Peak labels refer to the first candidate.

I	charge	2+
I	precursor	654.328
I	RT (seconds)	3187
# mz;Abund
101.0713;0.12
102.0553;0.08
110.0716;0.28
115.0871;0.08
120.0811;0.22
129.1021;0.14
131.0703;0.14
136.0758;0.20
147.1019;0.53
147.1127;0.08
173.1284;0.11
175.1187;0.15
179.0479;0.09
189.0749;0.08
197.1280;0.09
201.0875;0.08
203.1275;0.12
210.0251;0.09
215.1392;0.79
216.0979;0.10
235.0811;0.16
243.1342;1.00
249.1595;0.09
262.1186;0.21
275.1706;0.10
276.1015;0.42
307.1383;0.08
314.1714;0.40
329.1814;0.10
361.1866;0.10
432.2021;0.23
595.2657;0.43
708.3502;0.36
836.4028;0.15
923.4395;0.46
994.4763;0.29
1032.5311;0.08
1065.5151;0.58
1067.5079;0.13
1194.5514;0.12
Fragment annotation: Q immonium (101.07); E immonium (102.06); Y immonium (136.08); y1 (179.05); int EA (201.09); a2 (215.14); int SQ (216.10); b2 (243.13); y2 (276.10); b3 (314.17); int SQL (329.18); y3 (432.20); y4 (595.27); y5 (708.35); y6 (836.40); y7 (923.44); y8 (994.48); y9 (1065.52); y10 (1194.55)
Suggested sequence: IEAASQLYRPC[Carbamidomethyl] (firm)
PTMs: carbamidomethylation on C11 | Elemental formula: C56H90N16O18S | Bond coverage: 10 of 10 | Protein: Dynein-1-beta heavy chain, flagellar inner arm I1 complex (DHC10, Q9MBF8) | Protein's organism: Chlamydomonas reinhardtii | Precursor neutral mass: 1306.641 Da | Termini: one end was not made by the enzyme

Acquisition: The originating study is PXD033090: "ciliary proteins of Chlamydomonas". Taxon: Chlamydomonas reinhardtii. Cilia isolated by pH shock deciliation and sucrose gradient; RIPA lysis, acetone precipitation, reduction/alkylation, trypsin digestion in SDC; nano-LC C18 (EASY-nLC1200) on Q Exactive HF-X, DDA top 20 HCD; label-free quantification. Recorded for this sample: strain: 21gr (CC-1690, mt+); genotype: wild type; material: cilia. Proteolysis: trypsin. Precursors were fragmented using HCD.